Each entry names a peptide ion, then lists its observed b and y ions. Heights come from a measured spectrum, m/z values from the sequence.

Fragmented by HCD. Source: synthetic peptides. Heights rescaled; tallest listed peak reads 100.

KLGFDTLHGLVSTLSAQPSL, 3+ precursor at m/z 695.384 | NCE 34
110.071:4 "immonium H"|132.102:4 "y1"|219.134:21 "y2"|242.186:2 "b2"
316.187:100 "y3"|444.245:1 "y4"|456.751:3 "b8 2+"|485.261:11 "b9 2+"
541.803:16 "b10 2+"|561.303:2 "b5"|591.338:24 "b11 2+"|634.854:8 "b12 2+"
685.377:11 "b13 2+"|741.919:6 "b14 2+"|775.435:3 "b7"|785.435:9 "b15 2+"
820.954:4 "b16 2+"|884.983:5 "b17 2+"|912.494:4 "b8"|969.515:2 "b9"
1082.599:2 "b10"|1181.668:4 "b11"

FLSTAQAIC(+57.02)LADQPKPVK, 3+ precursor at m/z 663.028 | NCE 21
261.160:22 "b2"|343.234:1 "y3"|348.192:4 "b3"|568.382:1 "y5"
578.313:1 "y10 2+"|634.855:3 "y11 2+"|670.374:4 "y12 2+"|696.440:3 "y6"
734.403:8 "y13 2+"|769.922:9 "y14 2+"|820.445:10 "y15 2+"|863.961:100 "y16 2+"
920.503:6 "y17 2+"|920.985:5 "b17 2+"|1155.619:1 "y10"

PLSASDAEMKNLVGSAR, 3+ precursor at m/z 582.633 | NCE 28
175.119:2 "y1"|211.144:17 "b2"|298.176:5 "b3"|333.188:1 "y3"
369.213:2 "b4"|390.210:14 "y4"|422.754:3 "y8 2+"|488.274:5 "y9 2+"
489.278:14 "y5"|552.795:1 "y10 2+"|571.272:4 "b6"|572.769:3 "b11 2+"
588.314:9 "y11 2+"|602.362:8 "y6"|629.311:2 "b12 2+"|642.309:1 "b7"
645.827:4 "y12 2+"|689.343:12 "y13 2+"|716.405:20 "y7"|724.862:11 "y14 2+"
768.378:100 "y15 2+"|771.352:4 "b8"|824.920:30 "y16 2+"|844.500:7 "y8"
902.392:2 "b9"|975.540:5 "y9"|1030.487:2 "b10"|1104.583:3 "y10"